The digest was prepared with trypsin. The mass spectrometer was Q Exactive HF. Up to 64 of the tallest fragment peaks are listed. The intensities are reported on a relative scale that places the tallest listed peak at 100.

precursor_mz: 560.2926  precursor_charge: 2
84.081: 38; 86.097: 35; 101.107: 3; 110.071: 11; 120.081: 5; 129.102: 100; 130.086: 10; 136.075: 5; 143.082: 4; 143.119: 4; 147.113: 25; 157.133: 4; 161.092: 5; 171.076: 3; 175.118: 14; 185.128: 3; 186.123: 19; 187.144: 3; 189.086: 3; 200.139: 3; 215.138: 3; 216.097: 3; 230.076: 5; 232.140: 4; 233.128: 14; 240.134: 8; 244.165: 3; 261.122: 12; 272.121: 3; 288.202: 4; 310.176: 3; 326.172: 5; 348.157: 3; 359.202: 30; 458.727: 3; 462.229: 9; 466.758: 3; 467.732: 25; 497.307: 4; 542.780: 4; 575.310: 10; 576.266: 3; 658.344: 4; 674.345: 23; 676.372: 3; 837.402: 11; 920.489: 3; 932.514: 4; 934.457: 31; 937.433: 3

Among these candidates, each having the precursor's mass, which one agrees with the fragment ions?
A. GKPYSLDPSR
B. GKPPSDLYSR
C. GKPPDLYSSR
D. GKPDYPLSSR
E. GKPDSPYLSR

GKPYSLDPSR, listed as A.

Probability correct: 98%
Labelled peaks: 175.118 [y1+] | 359.202 [y3+] | 674.345 [y6+] | 837.402 [y7+] | 934.457 [y8+] | 467.732 [y8++] | 186.123 [b2+] | 458.727 [y8-H2O++] | 326.172 [int LDP] | 348.157 [int PYS] | 576.266 [int PYSLD] | 84.081 [K-NH3 immonium] | 86.097 [L/I immonium] | 101.107 [K immonium] | 136.075 [Y immonium]